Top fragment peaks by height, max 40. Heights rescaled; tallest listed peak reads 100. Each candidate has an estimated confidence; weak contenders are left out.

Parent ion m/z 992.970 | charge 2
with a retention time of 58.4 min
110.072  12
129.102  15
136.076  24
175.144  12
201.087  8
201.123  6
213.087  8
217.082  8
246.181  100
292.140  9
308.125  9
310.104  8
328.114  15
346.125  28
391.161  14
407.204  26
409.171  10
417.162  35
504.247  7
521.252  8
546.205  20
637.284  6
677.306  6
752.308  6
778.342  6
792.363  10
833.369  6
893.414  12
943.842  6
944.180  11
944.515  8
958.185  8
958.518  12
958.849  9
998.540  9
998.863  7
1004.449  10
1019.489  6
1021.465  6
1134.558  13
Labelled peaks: 407.20 y4, 521.25 y5 +N, 792.36 y8 +GVD, 893.41 y9 +T, 1021.47 y10 +Q, 1134.56 y11 +I, 308.13 b3 +SGY, 409.17 b4 +T, 637.28 b6 +LD, 752.31 b7 +D, 292.14 y3-H2O, 1004.45 y10-NH3, 391.16 b4-H2O, 504.25 b5-H2O, 833.37 b8-H2O, 110.07 Imm-H, 136.08 Imm-Y
What it could be:
1. SGYTLDDVIQTGVDNPGHP (99%)
PTMs: none | Calculated mass: 1983.9174 Da | Explained intensity: 35% | Cleavages seen: 10 of 18 | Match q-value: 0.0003 | From protein: creatine kinase (C7ASM1) | Residues: 49-67 | Measured neutral mass: 1983.925 Da

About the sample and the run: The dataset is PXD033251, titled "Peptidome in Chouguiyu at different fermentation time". Sample species: Siniperca chuatsi. Sample details: material: fermented fish (Chouguiyu); treatment: spontaneous fermentation; time: 8 days fermentation; extract: peptide extract (0.01 M HCl, ethanol deproteinised). The analysis was done without digesting the sample with a protease. Fragmentation: HCD; instrument: Q Exactive HF.